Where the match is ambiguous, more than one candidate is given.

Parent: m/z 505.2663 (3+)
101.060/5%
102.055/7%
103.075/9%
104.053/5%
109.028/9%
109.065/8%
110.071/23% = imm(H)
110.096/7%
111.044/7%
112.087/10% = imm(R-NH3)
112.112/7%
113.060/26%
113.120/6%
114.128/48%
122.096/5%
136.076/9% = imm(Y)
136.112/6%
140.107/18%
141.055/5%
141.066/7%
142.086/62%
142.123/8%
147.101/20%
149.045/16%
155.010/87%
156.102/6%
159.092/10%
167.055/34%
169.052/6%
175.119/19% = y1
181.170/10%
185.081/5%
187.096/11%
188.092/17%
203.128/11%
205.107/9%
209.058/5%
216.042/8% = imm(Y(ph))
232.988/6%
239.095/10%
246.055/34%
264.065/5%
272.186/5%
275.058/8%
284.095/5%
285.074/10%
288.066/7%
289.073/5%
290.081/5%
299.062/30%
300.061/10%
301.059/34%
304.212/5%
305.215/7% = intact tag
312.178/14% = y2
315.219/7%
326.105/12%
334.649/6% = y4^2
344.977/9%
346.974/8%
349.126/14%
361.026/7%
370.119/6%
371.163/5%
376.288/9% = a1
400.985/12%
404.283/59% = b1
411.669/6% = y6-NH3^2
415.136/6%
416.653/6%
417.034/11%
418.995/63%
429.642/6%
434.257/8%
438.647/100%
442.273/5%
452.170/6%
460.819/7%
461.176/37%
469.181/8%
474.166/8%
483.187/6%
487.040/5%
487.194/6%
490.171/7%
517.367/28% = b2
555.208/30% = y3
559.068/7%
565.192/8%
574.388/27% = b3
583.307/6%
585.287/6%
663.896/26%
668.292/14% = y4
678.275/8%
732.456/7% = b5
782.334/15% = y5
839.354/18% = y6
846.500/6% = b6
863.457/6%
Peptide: (tmtpro)-VLGTGNLY(ph)HR
Certainty: near certain, 99%
Lower-ranked matches: none
Formula: C58[13C]7H106N17[15N]2O20P
Precursor error: -0.3 ppm
Explained intensity: 22%
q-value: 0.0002
Protein match: Kinesin-like protein KIF14 (KIF14, Q15058)
Protein positions: 248-257
Neutral mass: 1512.777 Da
Residues whose order the peaks leave open: none

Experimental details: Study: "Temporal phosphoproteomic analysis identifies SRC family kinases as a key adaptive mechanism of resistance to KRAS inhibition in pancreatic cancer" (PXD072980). Origin (species): Homo sapiens. Sample conditions: strain: Panc 04.03; material: pancreatic cancer cells. Digestion was done with trypsin. The instrument in this experiment was Orbitrap Exploris 480; ions were fragmented by HCD.